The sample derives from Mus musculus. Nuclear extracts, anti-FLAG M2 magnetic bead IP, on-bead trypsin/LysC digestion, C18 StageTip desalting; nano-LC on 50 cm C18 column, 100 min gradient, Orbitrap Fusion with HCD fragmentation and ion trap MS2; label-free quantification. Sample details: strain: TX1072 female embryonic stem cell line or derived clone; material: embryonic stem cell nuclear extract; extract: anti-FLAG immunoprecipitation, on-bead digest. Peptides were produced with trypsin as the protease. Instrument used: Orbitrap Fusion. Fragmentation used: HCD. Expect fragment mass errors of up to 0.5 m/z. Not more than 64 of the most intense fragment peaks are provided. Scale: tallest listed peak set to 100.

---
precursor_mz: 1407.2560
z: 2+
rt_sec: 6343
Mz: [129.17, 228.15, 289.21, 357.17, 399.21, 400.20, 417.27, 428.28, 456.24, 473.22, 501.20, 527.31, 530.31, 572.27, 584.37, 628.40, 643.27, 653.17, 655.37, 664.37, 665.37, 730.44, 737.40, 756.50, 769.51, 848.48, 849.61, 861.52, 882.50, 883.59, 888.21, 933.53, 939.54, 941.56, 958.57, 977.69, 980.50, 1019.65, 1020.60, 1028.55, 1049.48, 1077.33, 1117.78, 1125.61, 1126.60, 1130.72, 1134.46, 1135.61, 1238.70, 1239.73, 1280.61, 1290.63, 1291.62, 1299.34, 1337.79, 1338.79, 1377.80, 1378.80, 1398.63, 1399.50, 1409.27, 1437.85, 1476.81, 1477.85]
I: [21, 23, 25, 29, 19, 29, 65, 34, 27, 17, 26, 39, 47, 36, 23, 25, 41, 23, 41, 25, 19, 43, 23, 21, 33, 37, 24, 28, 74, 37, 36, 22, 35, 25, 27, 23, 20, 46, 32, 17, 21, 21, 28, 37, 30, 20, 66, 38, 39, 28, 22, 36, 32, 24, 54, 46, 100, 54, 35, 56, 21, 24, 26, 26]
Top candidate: VKAEVQNLGGELVVSGVDSAMSLIQAAK (99%)
Mods: none
Formula: C121H209N33O41S
Calculated mass: 2812.5004 Da
Explained intensity: 65%
Cleavages seen: 21 of 27
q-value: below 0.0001
From protein: Catenin alpha-1 (Ctnna1, P26231)
Location: 796-823
Precursor neutral mass: 2812.497 Da
Peak labels:
| m/z | ion |
|---|---|
| 1377.80 | y14 |
| 882.50 | b8 |
| 1134.46 | y11 |
| 417.27 | y4 |
| 1378.80 | y14 13C |
| 1337.79 | b13 |
| 530.31 | y5 |
| 1019.65 | y10 |
| 1338.79 | b13 13C |
| 730.44 | y7 |
| 655.37 | b6 |
| 643.27 | y6 |
| 527.31 | b5 |
| 1238.70 | b12 |
| 1135.61 | y11 13C |
| 1125.61 | b11 |
| 883.59 | b8 13C |
| 1290.63 | y13 |
| 1398.63 | precursor-H2O(2+) |
| 939.54 | b9 |
| 428.28 | b4 |
| 769.51 | b7 |
| 1291.62 | y13 13C |
| 1020.60 | y10 13C |
| 1126.60 | b11 13C |
| 400.20 | y4-NH3 or a4 |
| 1239.73 | b12 13C |
| 861.52 | y8 |
| 1476.81 | y15 |
| 1477.85 | y15 13C |
| 941.56 | b19(2+) |
| 289.21 | y3 |
| 228.15 | b2 |
| 129.17 | y1-H2O |
| 399.21 | y4-H2O |